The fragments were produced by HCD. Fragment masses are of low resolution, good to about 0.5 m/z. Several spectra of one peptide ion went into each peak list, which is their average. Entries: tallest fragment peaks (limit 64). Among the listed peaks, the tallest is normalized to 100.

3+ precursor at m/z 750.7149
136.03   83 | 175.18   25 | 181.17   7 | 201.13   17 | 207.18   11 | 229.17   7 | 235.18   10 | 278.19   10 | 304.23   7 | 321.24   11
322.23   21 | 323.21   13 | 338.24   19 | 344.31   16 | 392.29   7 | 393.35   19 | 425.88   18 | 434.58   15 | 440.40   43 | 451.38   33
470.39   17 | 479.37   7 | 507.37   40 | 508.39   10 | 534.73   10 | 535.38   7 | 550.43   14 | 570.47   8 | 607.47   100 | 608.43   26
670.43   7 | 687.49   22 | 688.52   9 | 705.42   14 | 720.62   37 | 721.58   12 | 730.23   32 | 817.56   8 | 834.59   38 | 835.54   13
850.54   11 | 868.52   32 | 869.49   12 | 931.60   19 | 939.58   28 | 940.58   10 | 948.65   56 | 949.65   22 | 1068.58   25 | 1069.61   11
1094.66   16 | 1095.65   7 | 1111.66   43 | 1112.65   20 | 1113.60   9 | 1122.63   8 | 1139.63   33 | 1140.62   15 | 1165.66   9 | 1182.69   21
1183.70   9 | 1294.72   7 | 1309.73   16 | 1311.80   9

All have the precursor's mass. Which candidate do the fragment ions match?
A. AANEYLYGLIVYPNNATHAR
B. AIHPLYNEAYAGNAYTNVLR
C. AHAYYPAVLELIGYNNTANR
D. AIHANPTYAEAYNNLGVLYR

Answer: D

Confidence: 99%
Fragment matches: 136.03 immonium Y; 175.18 y1; 321.24 y2-17; 322.23 b3; 338.24 y2; 393.35 b4; 451.38 y3; 470.39 b9(2+); 479.37 a5; 507.37 b5; 508.39 b5 isotope; 534.73 b10(2+); 550.43 y4; 570.47 b11(2+); 607.47 y5; 608.43 y5 isotope; 687.49 b7-18; 688.52 b7-18 isotope; 705.42 b7; 720.62 y6; 721.58 y6 isotope; 817.56 y7-17; 834.59 y7; 835.54 y7 isotope; 850.54 b8-18; 868.52 b8; 869.49 b8 isotope; 931.60 y8-17; 939.58 b9; 940.58 b9 isotope; 948.65 y8; 949.65 y8 isotope; 1068.58 b10; 1069.61 b10 isotope; 1094.66 y9-17; 1095.65 y9-17 isotope; 1111.66 y9; 1112.65 y9 isotope; 1122.63 b11-17; 1139.63 b11; 1140.62 b11 isotope; 1165.66 y10-17; 1182.69 y10; 1183.70 y10 isotope; 1294.72 y11-17; 1311.80 y11